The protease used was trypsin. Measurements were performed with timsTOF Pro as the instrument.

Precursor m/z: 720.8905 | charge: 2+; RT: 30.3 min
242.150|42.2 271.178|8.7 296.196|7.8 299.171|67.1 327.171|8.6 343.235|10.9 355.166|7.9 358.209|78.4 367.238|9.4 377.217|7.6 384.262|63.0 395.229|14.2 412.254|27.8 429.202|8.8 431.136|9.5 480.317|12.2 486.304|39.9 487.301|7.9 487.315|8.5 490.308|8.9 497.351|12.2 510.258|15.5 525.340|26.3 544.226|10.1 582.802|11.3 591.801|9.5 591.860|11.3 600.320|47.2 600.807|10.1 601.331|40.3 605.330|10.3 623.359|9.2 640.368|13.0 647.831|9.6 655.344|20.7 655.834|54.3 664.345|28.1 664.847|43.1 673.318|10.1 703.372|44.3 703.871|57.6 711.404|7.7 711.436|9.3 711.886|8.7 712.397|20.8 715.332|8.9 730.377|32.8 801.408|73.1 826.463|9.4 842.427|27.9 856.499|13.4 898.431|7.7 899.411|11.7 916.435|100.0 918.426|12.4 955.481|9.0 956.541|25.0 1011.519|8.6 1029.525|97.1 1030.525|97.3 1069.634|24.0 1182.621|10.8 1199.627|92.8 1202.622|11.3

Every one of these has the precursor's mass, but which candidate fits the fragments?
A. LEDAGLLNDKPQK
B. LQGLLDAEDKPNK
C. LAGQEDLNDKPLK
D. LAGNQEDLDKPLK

Answer: B (LQGLLDAEDKPNK).

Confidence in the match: 99%
Marked peaks: 916.44 y8 | 1030.53 y9 isotope | 1029.53 y9 | 1199.63 y11 | 358.21 y3 | 801.41 y7 | 299.17 b3 | 384.26 a4 | 655.83 y12-NH3++ | 600.32 y11++ | 664.85 y12++ isotope | 242.15 b2 | 601.33 y5 | 486.30 y4 | 730.38 y6 | 664.35 y12++ | 412.25 b4 | 525.34 b5 | 655.34 y12-H2O++ | 395.23 b4-NH3 | 640.37 b6 | 899.41 y8-NH3 | 647.83 b12++ | 591.80 y11-NH3++ | 955.48 b9 | 271.18 a3 | 711.89 prec-H2O++ | 1011.52 y9-H2O | 711.40 b7 | 898.43 y8-H2O